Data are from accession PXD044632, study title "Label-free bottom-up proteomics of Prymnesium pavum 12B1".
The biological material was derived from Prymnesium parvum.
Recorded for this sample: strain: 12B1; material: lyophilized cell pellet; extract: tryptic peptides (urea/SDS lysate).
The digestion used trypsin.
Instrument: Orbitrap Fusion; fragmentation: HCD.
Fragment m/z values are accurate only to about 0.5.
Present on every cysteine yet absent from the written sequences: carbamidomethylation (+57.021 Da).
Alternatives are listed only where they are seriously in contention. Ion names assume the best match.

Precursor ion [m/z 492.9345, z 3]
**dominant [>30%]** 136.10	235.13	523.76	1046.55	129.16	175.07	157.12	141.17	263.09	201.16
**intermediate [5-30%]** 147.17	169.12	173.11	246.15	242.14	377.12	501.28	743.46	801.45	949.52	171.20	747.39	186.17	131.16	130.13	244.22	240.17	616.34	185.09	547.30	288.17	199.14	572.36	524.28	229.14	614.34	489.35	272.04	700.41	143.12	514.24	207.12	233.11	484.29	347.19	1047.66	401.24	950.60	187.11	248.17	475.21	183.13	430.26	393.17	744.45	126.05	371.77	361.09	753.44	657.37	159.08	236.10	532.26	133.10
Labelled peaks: 136.10 [immonium Y]; 157.12 [y1-H2O]; 159.08 [y3++]; 175.07 [y1]; 229.14 [y2-NH3]; 235.13 [a2]; 246.15 [y2]; 263.09 [b2]; 377.12 [y7++]; 430.26 [y4]; 475.21 [y9++]; 484.29 [y5-NH3]; 501.28 [y5]; 523.76 [y10++]; 572.36 [y11++]; 616.34 [y6]; 753.44 [y7]; 949.52 [y9]; 950.60 [y9 13C]; 1046.55 [y10]; 1047.66 [y10 13C]
Suggested sequence: VYAPPPVHDALAAR
Estimated confidence: 99%
Monoisotopic mass: 1475.7885 Da | Matched intensity: 44% | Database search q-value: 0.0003 | Protein match: DAAF9 N-terminal domain-containing protein (AB1Y20_012631, A0AB34IJ00) | Organism: Prymnesium parvum | Order not shown by the fragments: V1-Y2, P6-V7